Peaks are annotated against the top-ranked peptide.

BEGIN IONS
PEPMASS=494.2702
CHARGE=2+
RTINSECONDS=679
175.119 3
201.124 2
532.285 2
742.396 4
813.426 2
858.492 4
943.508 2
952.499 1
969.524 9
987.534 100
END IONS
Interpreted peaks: 175.119 y(1) +R, 532.285 y(5), 858.492 y(8) +VAR, 813.426 b(8), 201.124 a(2), 987.534 prec
Sequence: EVARQGTAR [probable, 90%]
Elemental formula: C39H70N16O14
Precursor mass error: +0.1 ppm
Bond coverage: 3 of 8
Protein: Coiled-coil domain-containing protein 97 (CCDC97, Q96F63)
Taxon: Homo sapiens
Observed mass: 986.526 Da
Order taken from the database: V2-R4, Q5-A8

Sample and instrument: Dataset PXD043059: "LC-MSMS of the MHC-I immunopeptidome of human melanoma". Derived from Homo sapiens. Conditions of this sample: extract: MHC class I immunoprecipitated peptides. Digestion enzyme: none used. MS/MS acquired on orbitrap.